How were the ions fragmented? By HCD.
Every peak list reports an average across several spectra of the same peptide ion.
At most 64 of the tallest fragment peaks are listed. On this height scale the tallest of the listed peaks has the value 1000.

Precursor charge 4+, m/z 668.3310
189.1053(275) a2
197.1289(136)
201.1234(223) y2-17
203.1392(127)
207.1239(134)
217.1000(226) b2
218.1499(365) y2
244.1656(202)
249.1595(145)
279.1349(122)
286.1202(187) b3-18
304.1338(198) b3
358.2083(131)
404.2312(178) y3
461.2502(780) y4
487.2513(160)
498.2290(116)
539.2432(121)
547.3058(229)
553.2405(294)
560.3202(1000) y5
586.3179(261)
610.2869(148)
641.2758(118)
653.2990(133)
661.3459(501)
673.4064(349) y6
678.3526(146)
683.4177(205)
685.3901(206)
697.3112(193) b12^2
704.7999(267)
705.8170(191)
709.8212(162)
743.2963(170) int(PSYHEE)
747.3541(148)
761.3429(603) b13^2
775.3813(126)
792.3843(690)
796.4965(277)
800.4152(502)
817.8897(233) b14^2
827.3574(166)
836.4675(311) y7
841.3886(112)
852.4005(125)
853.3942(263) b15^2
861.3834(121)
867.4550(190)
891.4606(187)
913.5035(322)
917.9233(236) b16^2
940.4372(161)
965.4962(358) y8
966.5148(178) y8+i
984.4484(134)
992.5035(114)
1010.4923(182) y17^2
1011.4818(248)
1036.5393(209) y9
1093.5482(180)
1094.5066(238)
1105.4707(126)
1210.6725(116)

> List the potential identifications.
{"ICSIPHPSYHEEQLAEYIVGWAK": "confident"}

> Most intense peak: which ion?
The peak at m/z 560.3202 is y5: the last 5 residues (VGWAK), charge 1+.

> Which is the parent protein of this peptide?
Cytosol non-specific dipeptidase (pepD, P15288), residues 19 to 41.

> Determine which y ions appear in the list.
y2, y3, y4, y5, y6, y7, y8, y9 and y17.

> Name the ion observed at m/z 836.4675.
m/z 836.4675: y7, the last 7 residues (YIVGWAK), charge 1+.